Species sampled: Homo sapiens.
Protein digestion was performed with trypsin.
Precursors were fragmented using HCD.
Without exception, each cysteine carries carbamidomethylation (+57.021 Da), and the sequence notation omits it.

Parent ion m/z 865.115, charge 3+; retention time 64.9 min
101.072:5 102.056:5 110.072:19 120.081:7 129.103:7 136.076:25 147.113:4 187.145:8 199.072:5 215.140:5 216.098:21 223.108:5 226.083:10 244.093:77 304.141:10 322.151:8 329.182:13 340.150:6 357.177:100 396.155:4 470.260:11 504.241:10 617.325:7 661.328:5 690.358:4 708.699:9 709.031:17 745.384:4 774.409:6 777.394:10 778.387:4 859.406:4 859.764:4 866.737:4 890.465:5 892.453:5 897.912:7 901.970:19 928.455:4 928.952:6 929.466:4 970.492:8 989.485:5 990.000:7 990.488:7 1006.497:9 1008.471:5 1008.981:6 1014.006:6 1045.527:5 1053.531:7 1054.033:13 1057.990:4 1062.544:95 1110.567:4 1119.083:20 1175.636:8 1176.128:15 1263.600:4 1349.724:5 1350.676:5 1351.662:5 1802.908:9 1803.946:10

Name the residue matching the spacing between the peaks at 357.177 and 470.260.
The spacing comes out at 113.083. That corresponds to leucine or isoleucine (L/I), residue mass 113.084.

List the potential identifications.
1. NELLPSHPLELSEKNFQLNQDK (99%)

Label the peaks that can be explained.
imm. Q at 101.07; imm. E at 102.06; imm. H at 110.07; imm. F at 120.08; y(1)-H2O at 129.10; y(1) at 147.11; a(2) at 216.10; b(2)-H2O at 226.08; b(2) at 244.09; int(PSH-H2O) at 304.14; int(PSH) at 322.15; a(3) at 329.18; b(3)-NH3 at 340.15; b(3) at 357.18; b(4) at 470.26; y(4) at 504.24; y(5) at 617.33; int(PSHPLE) at 661.33; y(6) at 745.38; y(7) at 892.45; y(15)++ at 901.97; y(16)++ at 970.49; y(8) at 1006.50; y(17)++ at 1014.01; y(18)-H2O++ at 1053.53; y(18)-NH3++ at 1054.03; y(18)++ at 1062.54; y(19)-NH3++ at 1110.57; y(19)++ at 1119.08; y(20)++ at 1175.64; y(20)++ isotope at 1176.13; y(11) at 1350.68

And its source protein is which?
Proteasome maturation protein (POMP, Q9Y244), residues 40 to 61.

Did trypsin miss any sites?
The enzyme failed to cut after K14, giving a count of 1.

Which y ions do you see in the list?
y1, y4, y5, y6, y7, y8, y11, y15, y16, y17, y18, y19 and y20.

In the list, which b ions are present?
b2, b3 and b4.